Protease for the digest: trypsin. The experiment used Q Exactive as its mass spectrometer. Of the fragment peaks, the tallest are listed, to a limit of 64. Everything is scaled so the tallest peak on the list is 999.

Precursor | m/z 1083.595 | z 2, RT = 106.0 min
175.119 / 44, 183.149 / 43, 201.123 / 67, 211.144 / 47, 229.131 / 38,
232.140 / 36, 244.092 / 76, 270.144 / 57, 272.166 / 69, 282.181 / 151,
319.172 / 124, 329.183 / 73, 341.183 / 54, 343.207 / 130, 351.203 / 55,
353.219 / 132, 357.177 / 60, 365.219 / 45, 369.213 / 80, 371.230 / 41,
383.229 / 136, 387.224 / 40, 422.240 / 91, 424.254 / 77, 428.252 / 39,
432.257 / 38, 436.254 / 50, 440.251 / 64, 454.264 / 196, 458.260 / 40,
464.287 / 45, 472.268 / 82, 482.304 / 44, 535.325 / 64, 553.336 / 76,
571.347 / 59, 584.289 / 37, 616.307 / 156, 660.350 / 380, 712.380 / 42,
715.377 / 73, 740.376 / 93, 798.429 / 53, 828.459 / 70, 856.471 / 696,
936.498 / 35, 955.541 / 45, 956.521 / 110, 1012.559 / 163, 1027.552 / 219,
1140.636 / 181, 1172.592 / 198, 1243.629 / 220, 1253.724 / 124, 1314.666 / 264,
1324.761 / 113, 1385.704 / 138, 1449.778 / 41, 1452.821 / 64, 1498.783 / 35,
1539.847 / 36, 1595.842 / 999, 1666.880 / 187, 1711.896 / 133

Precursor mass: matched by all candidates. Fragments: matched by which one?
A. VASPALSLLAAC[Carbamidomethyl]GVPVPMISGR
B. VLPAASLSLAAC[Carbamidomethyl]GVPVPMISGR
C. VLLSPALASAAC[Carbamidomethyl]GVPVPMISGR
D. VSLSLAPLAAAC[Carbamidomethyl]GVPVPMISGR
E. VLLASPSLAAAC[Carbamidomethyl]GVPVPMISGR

Answer D: VSLSLAPLAAAC[Carbamidomethyl]GVPVPMISGR. The b and y ions that match come to 11 for A, 11 for B, 11 for C, 18 for D and 13 for E.

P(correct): 0.99
Identified fragments:
175.119 → y1
232.140 → y2
319.172 → y3
432.257 → y4
660.350 → y6
856.471 → y8
955.541 → y9
1012.559 → y10
1172.592 → y11
1243.629 → y12
1314.666 → y13
1385.704 → y14
1498.783 → y15
1595.842 → y16
798.429 → y16(2+)
1666.880 → y17
387.224 → b4
571.347 → b6
282.181 → b3-H2O
369.213 → b4-H2O
553.336 → b6-H2O
183.149 → internal PL-CO
201.123 → internal SL
211.144 → internal PL
353.219 → internal APLA
424.254 → internal PLAAA
584.289 → internal PLAAAC[Carbamidomethyl]
Looks chimeric with: GEGLVDGSQALLAQLVSADAPR [z=2] - b3 244.092, y3 343.207, b4 357.177, y6 616.307, y7 715.377, y8 828.459, y9 956.521, y10 1027.552, y11 1140.636, y12 1253.724, y13 1324.761, y14 1452.821, y15 1539.847, y17 1711.896